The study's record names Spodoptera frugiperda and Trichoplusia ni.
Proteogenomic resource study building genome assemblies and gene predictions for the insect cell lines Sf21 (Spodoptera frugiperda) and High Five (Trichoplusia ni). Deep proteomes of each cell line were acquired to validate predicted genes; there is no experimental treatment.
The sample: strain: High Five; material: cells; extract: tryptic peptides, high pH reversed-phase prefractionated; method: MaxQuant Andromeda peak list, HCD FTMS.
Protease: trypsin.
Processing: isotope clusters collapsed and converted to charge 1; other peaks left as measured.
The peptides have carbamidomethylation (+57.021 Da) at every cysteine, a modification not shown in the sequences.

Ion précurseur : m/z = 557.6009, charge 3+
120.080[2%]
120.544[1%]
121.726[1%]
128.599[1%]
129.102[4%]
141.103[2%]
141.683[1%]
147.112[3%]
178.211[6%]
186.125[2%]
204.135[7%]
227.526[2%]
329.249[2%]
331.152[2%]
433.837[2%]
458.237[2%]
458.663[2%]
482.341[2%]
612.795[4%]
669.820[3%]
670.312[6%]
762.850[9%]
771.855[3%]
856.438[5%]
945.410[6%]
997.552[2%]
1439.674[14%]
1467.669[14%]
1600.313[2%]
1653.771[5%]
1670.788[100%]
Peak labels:
ion	m/z
y1	147.112
y2	204.135
b4	458.237
b10^2	612.795
b11^2	669.820
b12	1467.669
b13^2	762.850
y1-H2O	129.102
y2-H2O	186.125
a12	1439.674
prec	1670.788
Imm-F	120.080
Candidates:
1) TRAEQFYRGDNEGK (90%)
Elemental formula: C70H107N23O25
Bonds covered: 5 of 13
Protein: 2-oxoglutarate dehydrogenase, mitochondrial (LOC113495459, A0A7E5VP95)
Order not fixed by the main ion series: T1-E4, Q5-D10